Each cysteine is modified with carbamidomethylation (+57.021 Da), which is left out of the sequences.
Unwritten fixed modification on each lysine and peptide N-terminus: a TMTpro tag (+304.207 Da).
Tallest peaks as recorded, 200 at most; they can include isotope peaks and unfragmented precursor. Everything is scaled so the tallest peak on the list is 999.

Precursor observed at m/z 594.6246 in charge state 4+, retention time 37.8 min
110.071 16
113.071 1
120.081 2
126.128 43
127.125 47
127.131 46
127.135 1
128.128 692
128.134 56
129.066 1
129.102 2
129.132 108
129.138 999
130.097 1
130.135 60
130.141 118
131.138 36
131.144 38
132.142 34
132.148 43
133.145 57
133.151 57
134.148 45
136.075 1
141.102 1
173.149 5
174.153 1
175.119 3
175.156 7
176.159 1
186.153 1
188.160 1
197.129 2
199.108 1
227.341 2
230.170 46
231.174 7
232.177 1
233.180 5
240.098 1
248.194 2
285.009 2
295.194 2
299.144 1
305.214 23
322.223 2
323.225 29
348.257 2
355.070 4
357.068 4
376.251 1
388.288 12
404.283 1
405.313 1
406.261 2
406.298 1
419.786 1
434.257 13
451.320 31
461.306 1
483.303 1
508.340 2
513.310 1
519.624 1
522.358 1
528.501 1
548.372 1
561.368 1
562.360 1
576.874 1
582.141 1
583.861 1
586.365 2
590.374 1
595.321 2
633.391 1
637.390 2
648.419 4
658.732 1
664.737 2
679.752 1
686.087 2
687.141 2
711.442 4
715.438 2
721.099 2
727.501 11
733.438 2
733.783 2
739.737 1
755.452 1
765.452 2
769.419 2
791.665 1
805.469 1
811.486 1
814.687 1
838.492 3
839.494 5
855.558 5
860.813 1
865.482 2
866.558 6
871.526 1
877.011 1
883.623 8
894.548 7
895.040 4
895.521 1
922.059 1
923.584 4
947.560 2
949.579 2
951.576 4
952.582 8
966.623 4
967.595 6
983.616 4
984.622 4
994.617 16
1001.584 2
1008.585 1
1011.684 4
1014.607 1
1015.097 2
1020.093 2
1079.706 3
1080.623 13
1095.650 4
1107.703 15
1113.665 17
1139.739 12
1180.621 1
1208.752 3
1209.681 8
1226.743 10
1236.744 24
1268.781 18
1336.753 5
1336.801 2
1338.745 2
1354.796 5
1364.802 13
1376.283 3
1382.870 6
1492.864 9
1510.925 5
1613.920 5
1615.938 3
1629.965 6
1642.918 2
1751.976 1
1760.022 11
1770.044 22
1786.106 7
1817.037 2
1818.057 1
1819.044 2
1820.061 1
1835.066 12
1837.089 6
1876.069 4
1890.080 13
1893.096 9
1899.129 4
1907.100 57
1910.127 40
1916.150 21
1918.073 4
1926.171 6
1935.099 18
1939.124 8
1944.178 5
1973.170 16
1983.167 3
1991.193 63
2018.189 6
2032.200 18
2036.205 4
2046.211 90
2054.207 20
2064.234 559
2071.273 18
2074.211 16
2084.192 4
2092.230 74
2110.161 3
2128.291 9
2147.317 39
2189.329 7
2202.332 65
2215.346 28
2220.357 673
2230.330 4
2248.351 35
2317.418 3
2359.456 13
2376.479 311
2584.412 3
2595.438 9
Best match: EKQIEQQKK
How sure: 90%
PTMs: only the fixed ones | Elemental formula: C81[13C]28H187N19[15N]8O29 | Precursor error: +0.1 ppm | Share of listed intensity explained: 49% | Cleavages seen: 8 of 8 | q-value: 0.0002 | Residues whose order the peaks leave open: none
Peak identities:
126.128 reporter
127.125 reporter
127.131 reporter
127.135 reporter
128.128 reporter
128.134 reporter
129.132 reporter
129.138 reporter
130.135 reporter
130.141 reporter
131.138 reporter
131.144 reporter
132.142 reporter
132.148 reporter
133.145 reporter
133.151 reporter
134.148 reporter
305.214 tag ion
406.261 a1
434.257 b1
451.320 y1
866.558 b2
883.623 y2
966.623 a3
994.617 b3
1011.684 y3
1079.706 a4
1107.703 b4
1139.739 y4
1208.752 a5
1236.744 b5
1268.781 y5
1336.801 a6
1364.802 b6
1492.864 b7

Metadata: Sample species: Rattus norvegicus. Proteolysis was carried out with trypsin. These spectra were measured on Q Exactive HF.